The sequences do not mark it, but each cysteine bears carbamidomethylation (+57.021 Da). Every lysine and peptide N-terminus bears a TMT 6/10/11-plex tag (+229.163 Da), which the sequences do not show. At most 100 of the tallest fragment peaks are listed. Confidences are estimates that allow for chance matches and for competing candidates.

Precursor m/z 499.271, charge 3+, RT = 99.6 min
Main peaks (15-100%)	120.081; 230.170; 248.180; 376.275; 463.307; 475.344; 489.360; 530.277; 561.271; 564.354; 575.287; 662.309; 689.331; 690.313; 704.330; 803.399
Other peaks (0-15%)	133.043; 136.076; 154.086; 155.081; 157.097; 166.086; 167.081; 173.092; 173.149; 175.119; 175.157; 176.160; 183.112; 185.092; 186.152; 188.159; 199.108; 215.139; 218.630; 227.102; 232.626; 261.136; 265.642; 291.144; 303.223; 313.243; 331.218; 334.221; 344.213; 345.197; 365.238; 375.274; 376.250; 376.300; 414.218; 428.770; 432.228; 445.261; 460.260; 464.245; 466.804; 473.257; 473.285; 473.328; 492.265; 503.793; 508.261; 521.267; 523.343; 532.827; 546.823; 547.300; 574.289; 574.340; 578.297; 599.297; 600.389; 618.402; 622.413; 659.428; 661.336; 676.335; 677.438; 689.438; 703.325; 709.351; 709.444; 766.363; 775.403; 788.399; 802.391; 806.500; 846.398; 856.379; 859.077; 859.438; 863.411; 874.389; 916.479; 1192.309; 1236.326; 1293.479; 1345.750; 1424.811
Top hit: NEGCPSFVK, probability 0.99
Calculated mass: 1494.7906 Da
Intensity explained: 40%
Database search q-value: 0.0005
Protein: THO complex subunit 1 (THOC1, Q96FV9)
Protein positions: 393-401
Species: Homo sapiens
Peak identities: 376.275: y1 | 475.344: y2 | 622.413: y3 | 709.444: y4 | 806.500: y5 | 344.213: b1 | 473.257: b2 | 530.277: b3 | 690.313: b4 | 874.389: b6 | 856.379: b6-H2O | 445.261: a2 | 662.309: a4 | 846.398: a6 | 120.081: imm(F) | 133.043: imm(C(cam)) | 230.170: intact tag

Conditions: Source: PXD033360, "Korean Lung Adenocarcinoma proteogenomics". This sample is of Homo sapiens origin. Protease: trypsin. Precursors were fragmented using HCD; instrument: Q Exactive.